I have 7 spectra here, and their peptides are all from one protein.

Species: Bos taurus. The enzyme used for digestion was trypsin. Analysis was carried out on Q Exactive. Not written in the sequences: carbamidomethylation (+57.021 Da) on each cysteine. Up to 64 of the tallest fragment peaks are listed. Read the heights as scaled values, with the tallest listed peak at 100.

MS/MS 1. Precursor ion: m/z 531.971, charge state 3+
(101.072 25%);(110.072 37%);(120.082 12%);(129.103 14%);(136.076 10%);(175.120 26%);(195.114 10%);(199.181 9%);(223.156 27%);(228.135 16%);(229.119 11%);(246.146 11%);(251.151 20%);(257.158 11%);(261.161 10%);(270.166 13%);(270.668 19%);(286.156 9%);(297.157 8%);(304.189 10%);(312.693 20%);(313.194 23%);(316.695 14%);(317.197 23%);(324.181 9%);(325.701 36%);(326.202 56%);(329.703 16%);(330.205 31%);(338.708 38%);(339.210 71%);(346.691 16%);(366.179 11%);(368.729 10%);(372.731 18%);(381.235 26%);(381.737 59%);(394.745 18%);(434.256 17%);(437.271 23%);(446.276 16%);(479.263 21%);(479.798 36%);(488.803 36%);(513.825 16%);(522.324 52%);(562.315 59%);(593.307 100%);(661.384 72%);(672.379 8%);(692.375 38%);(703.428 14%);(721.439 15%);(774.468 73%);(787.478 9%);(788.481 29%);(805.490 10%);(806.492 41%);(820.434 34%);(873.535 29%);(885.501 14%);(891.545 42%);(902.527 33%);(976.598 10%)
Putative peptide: HIDLNVQLVQMKR, 0.99
Peak annotations: 101.072 = Imm-Q | 110.072 = Imm-H | 175.120 = y1 | 223.156 = a2 | 251.151 = b2 | 297.157 = b5^2 | 346.691 = b6^2 | 366.179 = b3 | 434.256 = y3 | 479.263 = b4 | 562.315 = y4 | 593.307 = b5 | 661.384 = y5 | 672.379 = y11^2 | 692.375 = b6 | 774.468 = y6 | 820.434 = b7 | 885.501 = y7-NH3 | 902.527 = y7

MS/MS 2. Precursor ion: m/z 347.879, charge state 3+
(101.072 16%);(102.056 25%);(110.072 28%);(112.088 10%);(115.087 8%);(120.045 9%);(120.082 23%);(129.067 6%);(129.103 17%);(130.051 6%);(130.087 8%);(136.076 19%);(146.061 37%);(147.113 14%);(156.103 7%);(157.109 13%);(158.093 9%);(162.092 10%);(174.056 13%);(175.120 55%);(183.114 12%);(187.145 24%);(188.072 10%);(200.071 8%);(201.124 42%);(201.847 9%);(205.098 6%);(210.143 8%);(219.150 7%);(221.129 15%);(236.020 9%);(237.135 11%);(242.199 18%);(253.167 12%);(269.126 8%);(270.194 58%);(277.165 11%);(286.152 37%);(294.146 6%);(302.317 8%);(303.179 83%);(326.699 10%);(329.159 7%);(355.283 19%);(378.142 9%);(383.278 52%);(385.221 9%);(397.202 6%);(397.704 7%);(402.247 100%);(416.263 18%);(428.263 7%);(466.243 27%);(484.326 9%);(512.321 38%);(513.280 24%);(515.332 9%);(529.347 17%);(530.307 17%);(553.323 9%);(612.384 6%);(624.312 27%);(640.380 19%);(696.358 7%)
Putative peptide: RLLEQVQR, 0.99
Peak annotations: 101.072 = Imm-Q | 102.056 = Imm-E | 112.088 = Imm-R-NH3 | 157.109 = y1-H2O | 158.093 = y1-NH3 | 175.120 = y1 | 242.199 = a2 | 253.167 = b2-NH3 | 270.194 = b2 | 286.152 = y2-NH3 | 303.179 = y2 | 355.283 = a3 | 383.278 = b3 | 385.221 = y3-NH3 | 402.247 = y3 | 484.326 = a4 | 512.321 = b4 | 513.280 = y4-NH3 | 530.307 = y4 | 612.384 = a5 | 640.380 = b5

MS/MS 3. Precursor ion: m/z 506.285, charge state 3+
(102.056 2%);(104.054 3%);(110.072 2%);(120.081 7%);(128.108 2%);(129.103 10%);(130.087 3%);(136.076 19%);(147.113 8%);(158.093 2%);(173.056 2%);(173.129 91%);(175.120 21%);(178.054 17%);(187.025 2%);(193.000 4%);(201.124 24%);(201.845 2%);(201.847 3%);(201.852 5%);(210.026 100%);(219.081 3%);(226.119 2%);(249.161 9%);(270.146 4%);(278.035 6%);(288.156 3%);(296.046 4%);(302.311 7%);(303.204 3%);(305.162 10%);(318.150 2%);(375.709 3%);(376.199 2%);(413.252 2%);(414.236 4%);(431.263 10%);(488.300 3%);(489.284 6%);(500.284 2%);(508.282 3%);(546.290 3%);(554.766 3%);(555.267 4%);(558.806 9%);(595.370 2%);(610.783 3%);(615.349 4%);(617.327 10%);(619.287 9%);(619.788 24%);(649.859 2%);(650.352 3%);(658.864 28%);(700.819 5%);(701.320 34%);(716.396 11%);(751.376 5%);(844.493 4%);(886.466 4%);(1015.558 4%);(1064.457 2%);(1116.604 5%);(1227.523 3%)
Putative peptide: SLSLTGNKVADQGVK, 0.99
Peak annotations: 129.103 = y1-H2O | 130.087 = y1-NH3 | 147.113 = y1 | 173.129 = a2 | 201.124 = b2 | 270.146 = b3-H2O | 288.156 = b3 | 303.204 = y3 | 413.252 = y4-H2O | 414.236 = y4-NH3 | 431.263 = y4 | 500.284 = prec-H2O^3 | 508.282 = y10^2 | 546.290 = y5 | 558.806 = y11^2 | 615.349 = y12^2 | 617.327 = y6 | 649.859 = y13-H2O^2 | 650.352 = y13-NH3^2 | 658.864 = y13^2 | 716.396 = y7 | 844.493 = y8 | 1015.558 = y10 | 1116.604 = y11

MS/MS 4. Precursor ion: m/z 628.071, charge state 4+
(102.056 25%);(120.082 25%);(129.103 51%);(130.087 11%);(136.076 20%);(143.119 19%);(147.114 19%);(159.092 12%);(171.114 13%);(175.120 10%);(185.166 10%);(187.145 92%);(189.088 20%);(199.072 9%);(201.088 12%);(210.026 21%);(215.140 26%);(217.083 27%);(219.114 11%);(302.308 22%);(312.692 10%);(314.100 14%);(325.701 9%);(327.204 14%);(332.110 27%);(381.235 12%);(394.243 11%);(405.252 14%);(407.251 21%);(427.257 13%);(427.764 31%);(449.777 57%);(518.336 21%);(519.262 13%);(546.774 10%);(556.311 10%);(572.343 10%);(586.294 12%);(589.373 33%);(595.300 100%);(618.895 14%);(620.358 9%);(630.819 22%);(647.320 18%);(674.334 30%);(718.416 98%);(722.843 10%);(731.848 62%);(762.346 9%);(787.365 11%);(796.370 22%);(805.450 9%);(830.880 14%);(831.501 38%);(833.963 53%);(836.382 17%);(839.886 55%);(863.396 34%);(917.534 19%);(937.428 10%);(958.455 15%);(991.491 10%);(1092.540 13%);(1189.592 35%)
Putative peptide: KYLLAEISEDSAPTKTDQGPSMK, 0.99
Peak annotations: 102.056 = Imm-E | 129.103 = y1-H2O | 130.087 = y1-NH3 | 136.076 = Imm-Y | 147.114 = y1 | 189.088 = SE-CO internal | 199.072 = SE-H2O internal | 201.088 = AE internal | 217.083 = SE internal | 314.100 = SED-H2O internal | 327.204 = PTK internal | 332.110 = SED internal | 405.252 = b3 | 407.251 = b7-H2O^2 | 427.257 = LLAE internal | 518.336 = b4 | 519.262 = y5 | 546.774 = y10^2 | 572.343 = b5-NH3 | 586.294 = y11-H2O^2 | 589.373 = b5 | 595.300 = y11^2 | 630.819 = y12^2 | 647.320 = y6 | 674.334 = y13^2 | 718.416 = b6 | 722.843 = y14-H2O^2 | 731.848 = y14^2 | 762.346 = y7 | 787.365 = y15-H2O^2 | 796.370 = y15^2 | 830.880 = y16-H2O^2 | 831.501 = b7 | 839.886 = y16^2 | 863.396 = y8 | 991.491 = y9 | 1092.540 = y10 | 1189.592 = y11

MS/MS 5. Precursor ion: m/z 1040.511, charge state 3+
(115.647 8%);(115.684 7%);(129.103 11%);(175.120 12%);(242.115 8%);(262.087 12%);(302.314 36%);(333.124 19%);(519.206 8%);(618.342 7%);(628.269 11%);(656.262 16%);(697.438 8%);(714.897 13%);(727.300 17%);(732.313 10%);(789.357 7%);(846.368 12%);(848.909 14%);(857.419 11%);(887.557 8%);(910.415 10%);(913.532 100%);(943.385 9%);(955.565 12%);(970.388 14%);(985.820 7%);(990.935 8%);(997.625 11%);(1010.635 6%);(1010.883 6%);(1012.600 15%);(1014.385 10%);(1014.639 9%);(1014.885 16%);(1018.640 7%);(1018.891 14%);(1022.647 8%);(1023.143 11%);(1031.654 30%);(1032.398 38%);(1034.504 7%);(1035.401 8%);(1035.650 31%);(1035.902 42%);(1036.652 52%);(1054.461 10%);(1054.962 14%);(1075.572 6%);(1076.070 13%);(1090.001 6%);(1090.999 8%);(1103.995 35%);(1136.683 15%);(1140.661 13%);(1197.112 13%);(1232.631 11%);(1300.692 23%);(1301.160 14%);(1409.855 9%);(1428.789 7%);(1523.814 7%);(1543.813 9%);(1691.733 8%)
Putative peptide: TCAWHAGADHQEVLDKCQVPVVCALVR, 0.99
Peak annotations: 175.120 = y1 | 262.087 = b2 | 333.124 = b3 | 519.206 = b4 | 618.342 = y5 | 628.269 = a5 | 656.262 = b5 | 714.897 = y12^2 | 727.300 = b6 | 732.313 = b13^2 | 846.368 = b15^2 | 910.415 = b16^2 | 913.532 = y8 | 970.388 = b9 | 1012.600 = y9 | 1034.504 = prec-H2O^3 | 1054.461 = b18^2 | 1054.962 = b18^2 isotope | 1075.572 = y18^2 | 1076.070 = y18^2 isotope | 1103.995 = b19^2 | 1140.661 = y10 | 1197.112 = y21^2 | 1232.631 = y22^2 | 1300.692 = y11 | 1301.160 = y23^2 | 1428.789 = y12 | 1543.813 = y13 | 1691.733 = b15

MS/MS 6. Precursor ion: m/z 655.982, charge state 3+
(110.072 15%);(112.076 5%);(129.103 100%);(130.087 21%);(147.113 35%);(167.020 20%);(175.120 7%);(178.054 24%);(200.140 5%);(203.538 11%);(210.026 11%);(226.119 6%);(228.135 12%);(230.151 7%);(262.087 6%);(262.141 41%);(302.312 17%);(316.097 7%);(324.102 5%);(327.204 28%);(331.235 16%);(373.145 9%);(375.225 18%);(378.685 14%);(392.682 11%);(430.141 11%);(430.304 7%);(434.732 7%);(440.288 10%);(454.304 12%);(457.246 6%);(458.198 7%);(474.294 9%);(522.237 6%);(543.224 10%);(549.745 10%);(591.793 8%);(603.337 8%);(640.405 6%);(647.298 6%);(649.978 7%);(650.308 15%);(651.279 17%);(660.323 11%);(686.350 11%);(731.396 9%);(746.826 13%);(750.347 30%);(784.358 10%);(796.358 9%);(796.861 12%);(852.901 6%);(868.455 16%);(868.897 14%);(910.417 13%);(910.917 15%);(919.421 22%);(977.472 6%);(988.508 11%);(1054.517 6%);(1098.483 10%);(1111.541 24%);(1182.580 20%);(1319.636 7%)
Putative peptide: KTCAWHAGADHQEVLDK, 0.99
Peak annotations: 110.072 = Imm-H | 129.103 = y1-H2O | 130.087 = y1-NH3 | 147.113 = y1 | 230.151 = b2 | 262.087 = TC internal | 262.141 = y2 | 375.225 = y3 | 392.682 = b6^2 | 434.732 = y7^2 | 474.294 = y4 | 549.745 = b10^2 | 591.793 = y11^2 | 603.337 = y5 | 647.298 = b5 | 649.978 = prec-H2O^3 | 650.308 = prec-NH3^3 | 660.323 = y12^2 | 731.396 = y6 | 746.826 = b13^2 | 784.358 = b6 | 796.358 = b14^2 | 796.861 = b14^2 isotope | 852.901 = b15^2 | 868.455 = y7 | 868.897 = y15^2 | 910.417 = b16^2 | 910.917 = b16^2 isotope | 919.421 = y16^2 | 1054.517 = y9 | 1098.483 = b10 | 1111.541 = y10 | 1182.580 = y11 | 1319.636 = y12

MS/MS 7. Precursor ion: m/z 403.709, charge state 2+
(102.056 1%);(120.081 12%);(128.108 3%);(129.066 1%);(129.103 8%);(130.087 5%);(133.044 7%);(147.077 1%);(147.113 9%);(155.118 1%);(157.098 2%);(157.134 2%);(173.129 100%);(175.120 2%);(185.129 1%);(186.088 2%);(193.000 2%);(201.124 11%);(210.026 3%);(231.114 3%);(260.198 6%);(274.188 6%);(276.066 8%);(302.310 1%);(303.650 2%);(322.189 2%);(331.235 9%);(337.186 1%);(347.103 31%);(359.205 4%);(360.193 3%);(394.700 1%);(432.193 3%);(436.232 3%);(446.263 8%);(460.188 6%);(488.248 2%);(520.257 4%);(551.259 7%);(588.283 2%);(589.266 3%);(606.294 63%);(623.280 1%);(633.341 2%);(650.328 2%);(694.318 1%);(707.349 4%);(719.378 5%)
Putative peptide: SLCDALK, 0.99
Peak annotations: 129.103 = y1-H2O | 130.087 = y1-NH3 | 133.044 = Imm-C(cam) | 147.113 = y1 | 157.134 = AL-CO internal | 173.129 = a2 | 185.129 = AL internal | 201.124 = b2 | 260.198 = y2 | 276.066 = CD internal | 303.650 = y5^2 | 331.235 = y3 | 347.103 = CDA internal | 360.193 = y6^2 | 394.700 = prec-H2O^2 | 446.263 = y4 | 460.188 = LCDA internal | 588.283 = y5-H2O | 589.266 = y5-NH3 | 606.294 = y5 | 719.378 = y6

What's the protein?
NACHT, LRR and PYD domains-containing protein 5 (NLRP5, Q647I9).

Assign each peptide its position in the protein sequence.
KYLLAEISEDSAPTKTDQGPSMK (97-119), KTCAWHAGADHQEVLDK (352-368), TCAWHAGADHQEVLDKCQVPVVCALVR (353-379), HIDLNVQLVQMKR (524-536), SLSLTGNKVADQGVK (797-811), SLCDALK (812-818), RLLEQVQR (1067-1074).

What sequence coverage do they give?
Coverage: 94 of 1098 residues, 9%.